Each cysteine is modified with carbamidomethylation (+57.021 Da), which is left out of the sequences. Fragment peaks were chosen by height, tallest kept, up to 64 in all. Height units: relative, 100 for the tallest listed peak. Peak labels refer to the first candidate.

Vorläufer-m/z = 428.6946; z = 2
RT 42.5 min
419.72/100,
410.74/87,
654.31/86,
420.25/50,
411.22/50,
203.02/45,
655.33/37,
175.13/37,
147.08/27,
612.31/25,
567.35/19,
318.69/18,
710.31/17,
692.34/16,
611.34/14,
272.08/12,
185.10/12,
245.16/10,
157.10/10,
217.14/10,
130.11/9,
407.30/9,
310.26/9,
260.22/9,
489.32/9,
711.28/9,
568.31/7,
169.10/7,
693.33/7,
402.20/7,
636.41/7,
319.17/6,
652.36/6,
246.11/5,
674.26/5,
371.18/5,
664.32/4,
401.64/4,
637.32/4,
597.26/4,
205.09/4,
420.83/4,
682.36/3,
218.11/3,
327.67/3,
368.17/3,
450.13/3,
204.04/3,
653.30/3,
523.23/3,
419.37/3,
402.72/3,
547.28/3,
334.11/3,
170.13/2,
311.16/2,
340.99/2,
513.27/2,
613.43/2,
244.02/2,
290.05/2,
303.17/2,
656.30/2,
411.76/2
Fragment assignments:
y1 +K: 147.08
y2 +L: 260.22
y3 +F: 407.30
y4 +C: 567.35
y5 +S: 654.31
b2 +DS: 203.02
b3 +S: 290.05
b4 +C: 450.13
b5 +F: 597.26
b6 +L: 710.31
y1-NH3: 130.11
y5-H2O: 636.41
y5-H2O^2+: 318.69
b2-H2O: 185.10
b3-H2O: 272.08
b6-H2O: 692.34
a2: 175.13
a6: 682.36
prec-H2O^2+: 419.72
y4 13C: 568.31
y5 13C: 655.33
b6-H2O 13C: 693.33
b6 13C: 711.28
Putative peptide: DSSCFLK
Chance of being right: 0.99
Runners-up: -
Modifications: only the fixed ones
Formula: C36H57N9O13S
Theoretical neutral mass: 855.3797 Da
Error: -5.8 ppm
Matched intensity: 56%
Cleavages seen: 5 of 6
Species: Prymnesium parvum
Precursor neutral mass: 855.375 Da
Stretches of unproven order: D1-S2

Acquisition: Organism: Prymnesium parvum. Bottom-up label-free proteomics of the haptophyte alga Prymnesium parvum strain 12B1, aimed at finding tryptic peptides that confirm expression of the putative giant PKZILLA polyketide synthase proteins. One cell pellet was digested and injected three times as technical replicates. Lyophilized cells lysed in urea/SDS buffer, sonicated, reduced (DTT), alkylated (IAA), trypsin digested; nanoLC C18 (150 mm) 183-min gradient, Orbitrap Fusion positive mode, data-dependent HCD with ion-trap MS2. Experimental condition: strain: 12B1; material: lyophilized cell pellet; extract: tryptic peptides (urea/SDS lysate). Proteolytic enzyme: trypsin. Instrument: Orbitrap Fusion (fragmentation by CID). Expect fragment mass errors of up to 0.5 m/z.